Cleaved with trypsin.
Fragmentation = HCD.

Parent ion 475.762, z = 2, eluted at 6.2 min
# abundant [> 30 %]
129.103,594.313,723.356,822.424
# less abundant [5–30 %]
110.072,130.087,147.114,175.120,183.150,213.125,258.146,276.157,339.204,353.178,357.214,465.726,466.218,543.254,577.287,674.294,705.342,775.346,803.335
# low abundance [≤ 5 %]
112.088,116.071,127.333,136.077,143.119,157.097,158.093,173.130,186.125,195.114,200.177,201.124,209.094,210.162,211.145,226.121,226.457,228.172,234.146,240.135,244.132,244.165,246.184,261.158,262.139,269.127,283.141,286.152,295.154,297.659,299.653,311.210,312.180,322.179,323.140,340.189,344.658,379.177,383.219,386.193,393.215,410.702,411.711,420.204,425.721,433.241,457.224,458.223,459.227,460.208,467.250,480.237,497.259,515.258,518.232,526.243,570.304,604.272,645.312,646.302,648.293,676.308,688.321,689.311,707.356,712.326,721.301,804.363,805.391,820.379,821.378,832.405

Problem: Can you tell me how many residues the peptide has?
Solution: Peptide length = 8 residues.

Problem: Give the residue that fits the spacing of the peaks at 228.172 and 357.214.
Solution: The interval measures 129.042 and matches glutamate (E), residue mass 129.043.

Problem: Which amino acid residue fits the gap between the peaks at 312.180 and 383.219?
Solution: The gap comes to 71.039. The residue that fits is alanine (A), residue mass 71.037.

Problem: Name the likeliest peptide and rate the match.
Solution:
#1 KVEPNAHR | 99%

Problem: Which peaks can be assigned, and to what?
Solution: y(1) 175.120; y(2) 312.180; y(3) 383.219; y(4) 497.259; y(5) 594.313; y(5)^2+ 297.659; y(6) 723.356; y(7) 822.424; y(7)^2+ 411.711; b(2) 228.172; b(3) 357.214; y(1)-NH3 158.093; y(2)-NH3 295.154; y(4)-NH3 480.237; y(5)-NH3 577.287; y(6)-H2O 705.342; y(6)-H2O^2+ 353.178; y(7)-NH3 805.391; b(2)-H2O 210.162; b(2)-NH3 211.145; b(3)-H2O 339.204; b(3)-NH3 340.189; a(2) 200.177; prec-NH3^2+ 467.250; PNA internal 283.141; PNAH internal 420.204; immonium H 110.072; immonium R-NH3 112.088

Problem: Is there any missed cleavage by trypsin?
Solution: After K1; 1 in total.